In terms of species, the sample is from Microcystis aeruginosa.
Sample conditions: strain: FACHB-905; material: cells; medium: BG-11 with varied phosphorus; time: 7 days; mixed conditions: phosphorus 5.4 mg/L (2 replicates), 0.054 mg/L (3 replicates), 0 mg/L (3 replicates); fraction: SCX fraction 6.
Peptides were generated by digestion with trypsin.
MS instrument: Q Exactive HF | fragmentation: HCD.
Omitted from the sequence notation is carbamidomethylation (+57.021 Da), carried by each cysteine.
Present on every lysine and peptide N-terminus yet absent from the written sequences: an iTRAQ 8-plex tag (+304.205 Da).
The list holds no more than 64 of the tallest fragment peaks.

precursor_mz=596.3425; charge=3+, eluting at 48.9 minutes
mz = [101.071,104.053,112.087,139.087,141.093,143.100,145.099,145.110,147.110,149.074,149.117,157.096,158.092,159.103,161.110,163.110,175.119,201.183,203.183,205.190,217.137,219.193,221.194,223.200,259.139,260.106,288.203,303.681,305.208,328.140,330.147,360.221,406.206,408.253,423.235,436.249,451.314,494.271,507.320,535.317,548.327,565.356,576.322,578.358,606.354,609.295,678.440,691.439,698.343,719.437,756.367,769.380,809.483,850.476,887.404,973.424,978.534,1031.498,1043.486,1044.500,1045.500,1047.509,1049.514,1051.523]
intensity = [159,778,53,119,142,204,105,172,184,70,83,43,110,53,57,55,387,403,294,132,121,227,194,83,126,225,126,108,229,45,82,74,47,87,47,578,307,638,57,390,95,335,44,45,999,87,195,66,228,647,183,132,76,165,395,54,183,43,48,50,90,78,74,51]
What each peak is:
y1	451.314
y2	565.356
y3	678.440
y4	809.483
b1	436.249
b2	535.317
b3	606.354
b4	719.437
b5	850.476
b6	978.534
y2-NH3	548.327
a1	408.253
a2	507.320
a3	578.358
a4	691.439
int(MQ)	260.106
imm(Q)	101.071
imm(M)	104.053
intact tag	305.208
Match: MVAIMQMLNK (prob. 0.99)
Calculated monoisotopic mass: 1786.0129 Da | Bond coverage: 9 of 9 | Source protein: Acetolactate synthase small subunit (ilvN, B0JVP1) | Species: Microcystis aeruginosa | Order not shown by the fragments: none